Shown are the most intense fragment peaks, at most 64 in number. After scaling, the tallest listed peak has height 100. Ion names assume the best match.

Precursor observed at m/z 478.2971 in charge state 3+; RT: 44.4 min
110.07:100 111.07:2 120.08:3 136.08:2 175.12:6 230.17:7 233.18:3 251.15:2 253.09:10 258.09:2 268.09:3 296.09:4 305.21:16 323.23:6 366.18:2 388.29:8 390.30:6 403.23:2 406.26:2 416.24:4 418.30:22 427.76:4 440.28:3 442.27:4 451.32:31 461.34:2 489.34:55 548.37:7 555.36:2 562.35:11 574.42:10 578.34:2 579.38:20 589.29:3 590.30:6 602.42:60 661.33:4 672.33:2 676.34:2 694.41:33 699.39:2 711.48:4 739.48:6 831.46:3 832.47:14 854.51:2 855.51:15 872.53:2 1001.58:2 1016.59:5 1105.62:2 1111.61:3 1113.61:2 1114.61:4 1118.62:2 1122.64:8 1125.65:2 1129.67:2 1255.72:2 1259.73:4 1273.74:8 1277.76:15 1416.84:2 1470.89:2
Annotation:
451.32	y1 +K[TMTpro]
579.38	y2 +Q
694.41	y3 +N[Deamidated]
831.46	y4 +H
416.24	y4²⁺
418.30	b1 +[TMTpro]-I
489.34	b2 +A
602.42	b3 +L
739.48	b4 +H
854.51	b5 +N[Deamidated]
427.76	b5²⁺
562.35	y2-NH3
390.30	a1
461.34	a2
574.42	a3
711.48	a4
251.15	internal LH
253.09	internal HN[Deamidated]
366.18	internal LHN[Deamidated]
110.07	immonium H
305.21	intact tag
Likeliest peptide: [TMTpro]-IALHN[Deamidated]QK[TMTpro]
ID confidence: 99%
Elemental formula: C52[13C]14H111N13[15N]4O17
Monoisotopic mass: 1431.8695 Da
Mass error: -0.0 ppm
Matched intensity: 68%
Order not fixed by the main ion series: none

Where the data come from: Sampled organism(s): Rattus norvegicus. The sample: material: hippocampus; time: young adult (8 weeks old at start); tmt mix: ethanol gavage and water gavage rats; fraction: 8. The protease used was trypsin. For these measurements the instrument was Q Exactive HF.